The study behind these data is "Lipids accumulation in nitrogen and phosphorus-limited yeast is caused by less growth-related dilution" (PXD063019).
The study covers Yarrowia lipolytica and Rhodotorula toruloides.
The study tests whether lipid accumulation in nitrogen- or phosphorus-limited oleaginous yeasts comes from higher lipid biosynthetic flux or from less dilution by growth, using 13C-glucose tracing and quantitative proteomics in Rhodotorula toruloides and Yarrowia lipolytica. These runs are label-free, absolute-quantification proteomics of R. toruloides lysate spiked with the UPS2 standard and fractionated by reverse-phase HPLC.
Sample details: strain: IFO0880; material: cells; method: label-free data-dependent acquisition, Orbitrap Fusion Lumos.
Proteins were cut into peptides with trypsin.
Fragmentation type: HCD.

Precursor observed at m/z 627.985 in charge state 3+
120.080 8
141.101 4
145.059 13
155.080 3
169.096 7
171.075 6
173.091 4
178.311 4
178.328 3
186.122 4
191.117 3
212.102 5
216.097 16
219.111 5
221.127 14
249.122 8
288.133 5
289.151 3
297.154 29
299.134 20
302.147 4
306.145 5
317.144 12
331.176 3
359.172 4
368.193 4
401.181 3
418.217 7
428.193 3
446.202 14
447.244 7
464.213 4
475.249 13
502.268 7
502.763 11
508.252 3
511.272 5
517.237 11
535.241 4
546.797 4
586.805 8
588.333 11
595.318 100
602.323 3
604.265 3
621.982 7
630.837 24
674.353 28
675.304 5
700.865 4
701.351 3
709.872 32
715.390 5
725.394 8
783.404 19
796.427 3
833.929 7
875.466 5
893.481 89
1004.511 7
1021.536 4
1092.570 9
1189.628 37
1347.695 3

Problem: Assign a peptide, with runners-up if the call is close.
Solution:
- SGATFASAPAQPAHLGPSSK (0.99)

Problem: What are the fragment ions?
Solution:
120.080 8 imm F
141.101 4 int(AP-CO)
145.059 13 b2
155.080 3 int(GP)
169.096 7 int(AP)
171.075 6 unknown
173.091 4 int(AT)
178.311 4 unknown
178.328 3 unknown
186.122 4 unknown
191.117 3 int(FA-CO)
212.102 5 unknown
216.097 16 b3
219.111 5 int(FA)
221.127 14 int(TF-CO)
249.122 8 int(TF)
288.133 5 int(FAS-H2O)
289.151 3 a4
297.154 29 int(PAQ)
299.134 20 b4-H2O
302.147 4 unknown
306.145 5 int(FAS)
317.144 12 b4
331.176 3 unknown
359.172 4 unknown
368.193 4 int(APAQ)
401.181 3 unknown
418.217 7 unknown
428.193 3 unknown
446.202 14 b5-H2O
447.244 7 y9^2
464.213 4 b5
475.249 13 y5
502.268 7 y10-H2O^2
502.763 11 y10-NH3^2
508.252 3 unknown
511.272 5 y10^2
517.237 11 b6-H2O
535.241 4 unknown
546.797 4 y11^2
586.805 8 y12-NH3^2
588.333 11 y6
595.318 100 y12^2
602.323 3 unknown
604.265 3 b7-H2O
621.982 7 p-H2O^3
630.837 24 y13^2
674.353 28 y14^2
675.304 5 b8-H2O
700.865 4 y15-H2O^2
701.351 3 y15-NH3^2
709.872 32 y15^2
715.390 5 unknown
725.394 8 y7
783.404 19 y16^2
796.427 3 y8
833.929 7 y17^2
875.466 5 y9-H2O
893.481 89 y9
1004.511 7 y10-NH3
1021.536 4 y10
1092.570 9 y11
1189.628 37 y12
1347.695 3 y14

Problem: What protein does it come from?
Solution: Transcription elongation factor Eaf N-terminal domain-containing protein (FGENESH: predicted gene_11.10, A0A0K3CL18, Rhodotorula toruloides), residues 397 to 416.

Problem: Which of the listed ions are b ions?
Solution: b2, b3, b4 and b5.